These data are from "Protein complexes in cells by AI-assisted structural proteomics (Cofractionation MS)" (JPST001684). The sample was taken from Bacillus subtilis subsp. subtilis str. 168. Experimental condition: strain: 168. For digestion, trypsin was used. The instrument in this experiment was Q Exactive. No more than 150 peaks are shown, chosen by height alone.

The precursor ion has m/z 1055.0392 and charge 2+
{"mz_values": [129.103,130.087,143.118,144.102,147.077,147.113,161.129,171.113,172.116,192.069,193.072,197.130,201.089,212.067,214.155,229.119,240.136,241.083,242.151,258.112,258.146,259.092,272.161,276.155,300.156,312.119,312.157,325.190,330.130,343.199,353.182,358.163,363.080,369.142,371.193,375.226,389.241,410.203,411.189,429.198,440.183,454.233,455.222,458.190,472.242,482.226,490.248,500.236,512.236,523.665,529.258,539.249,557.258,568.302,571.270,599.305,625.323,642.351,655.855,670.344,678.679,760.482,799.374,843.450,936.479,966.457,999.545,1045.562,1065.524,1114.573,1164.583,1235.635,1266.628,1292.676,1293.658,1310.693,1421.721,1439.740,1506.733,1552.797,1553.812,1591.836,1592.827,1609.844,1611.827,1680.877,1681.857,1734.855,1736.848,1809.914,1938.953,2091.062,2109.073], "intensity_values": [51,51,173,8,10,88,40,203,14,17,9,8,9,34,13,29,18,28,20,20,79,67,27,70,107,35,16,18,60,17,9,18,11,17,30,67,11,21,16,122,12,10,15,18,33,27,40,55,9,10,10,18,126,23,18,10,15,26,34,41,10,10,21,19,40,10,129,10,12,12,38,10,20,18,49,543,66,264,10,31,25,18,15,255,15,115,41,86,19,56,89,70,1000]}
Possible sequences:
  AVEEAGIEPVDRPE[Methyl]IDVEK (strong)
Formula: C91H149N23O34
Monoisotopic mass: 2108.0637 Da
Bonds covered: 15 of 18
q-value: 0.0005
Organism: Bacillus subtilis
Residues whose order the peaks leave open: A1-V2, P9-V10, P13-E14
Marked peaks: 129.103 (y1-H2O), 130.087 (y1-NH3), 143.118 (a2), 147.113 (y1), 171.113 (b2), 172.116 (b2 isotope), 197.130 (int. PV), 229.119 (int. VE), 241.083 (int. EE-H2O), 242.151 (int. AGI), 258.146 (y2-H2O), 259.092 (int. EE), 272.161 (a3), 276.155 (y2), 300.156 (b3), 312.119 (int. EEA-H2O), 312.157 (int. PVD), 330.130 (int. EEA), 358.163 (int. VEE), 371.193 (int. EAGI), 375.226 (y3), 411.189 (b4-H2O), 429.198 (b4), 472.242 (y4-H2O), 482.226 (b5-H2O), 490.248 (y4), 500.236 (b5), 529.258 (a6), 539.249 (b6-H2O), 557.258 (b6), 655.855 (y11++), 670.344 (b7), 799.374 (b8), 843.450 (y7), 999.545 (y8), 1114.573 (y9), 1266.628 (b12), 1292.676 (y11-H2O), 1293.658 (y11-NH3), 1310.693 (y11), 1421.721 (y12-H2O), 1439.740 (y12), 1506.733 (b14), 1552.797 (y13), 1553.812 (y13 isotope), 1591.836 (y14-H2O), 1592.827 (y14-H2O isotope), 1609.844 (y14), 1680.877 (y15), 1734.855 (b16), 1809.914 (y16), 1938.953 (y17), 2109.073 (parent)